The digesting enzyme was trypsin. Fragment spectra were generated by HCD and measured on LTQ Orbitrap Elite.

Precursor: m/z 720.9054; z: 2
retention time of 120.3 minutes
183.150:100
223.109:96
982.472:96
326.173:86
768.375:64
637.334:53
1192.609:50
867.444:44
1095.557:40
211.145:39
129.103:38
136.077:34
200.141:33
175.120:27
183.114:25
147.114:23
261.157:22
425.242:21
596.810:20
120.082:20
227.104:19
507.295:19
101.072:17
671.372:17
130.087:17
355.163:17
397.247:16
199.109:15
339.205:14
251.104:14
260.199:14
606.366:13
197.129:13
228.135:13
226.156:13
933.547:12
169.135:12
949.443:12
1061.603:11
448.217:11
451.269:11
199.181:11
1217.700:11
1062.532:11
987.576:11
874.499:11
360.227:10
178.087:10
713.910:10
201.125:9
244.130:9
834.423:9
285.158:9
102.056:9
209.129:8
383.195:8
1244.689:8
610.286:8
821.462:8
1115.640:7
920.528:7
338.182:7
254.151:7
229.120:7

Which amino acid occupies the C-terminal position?
K, that is, lysine.

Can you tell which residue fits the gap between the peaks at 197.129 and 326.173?
Measured gap 129.044 versus residue mass 129.043: a match to glutamate (E).

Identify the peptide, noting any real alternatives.
VPEQLDEVASILK
ID confidence: confident, 99%

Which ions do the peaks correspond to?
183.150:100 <unknown>
223.109:96 <unknown>
982.472:96 <unknown>
326.173:86 <b3>
768.375:64 <unknown>
637.334:53 <unknown>
1192.609:50 <unknown>
867.444:44 <unknown>
1095.557:40 <unknown>
211.145:39 <unknown>
129.103:38 <y1-H2O>
136.077:34 <unknown>
200.141:33 <unknown>
175.120:27 <unknown>
183.114:25 <unknown>
147.114:23 <y1>
261.157:22 <unknown>
425.242:21 <unknown>
596.810:20 <unknown>
120.082:20 <unknown>
227.104:19 <unknown>
507.295:19 <unknown>
101.072:17 <imm(Q)>
671.372:17 <y12²⁺>
130.087:17 <y1-NH3>
355.163:17 <unknown>
397.247:16 <unknown>
199.109:15 <unknown>
339.205:14 <unknown>
251.104:14 <unknown>
260.199:14 <y2>
606.366:13 <unknown>
197.129:13 <b2>
228.135:13 <unknown>
226.156:13 <unknown>
933.547:12 <unknown>
169.135:12 <a2>
949.443:12 <unknown>
1061.603:11 <unknown>
448.217:11 <unknown>
451.269:11 <unknown>
199.181:11 <unknown>
1217.700:11 <unknown>
1062.532:11 <unknown>
987.576:11 <y9>
874.499:11 <y8>
360.227:10 <unknown>
178.087:10 <unknown>
713.910:10 <unknown>
201.125:9 <unknown>
244.130:9 <unknown>
834.423:9 <unknown>
285.158:9 <unknown>
102.056:9 <imm(E)>
209.129:8 <unknown>
383.195:8 <unknown>
1244.689:8 <y11>
610.286:8 <unknown>
821.462:8 <unknown>
1115.640:7 <y10>
920.528:7 <unknown>
338.182:7 <unknown>
254.151:7 <unknown>
229.120:7 <unknown>
Likely also present: SYPLDVMGEIYR [z=2] - y1 175.120, b2 251.104, y2 338.182, y3 451.269, y5 637.334, y6 768.375, y7 867.444, y8 982.472, y9 1095.557, y10 1192.609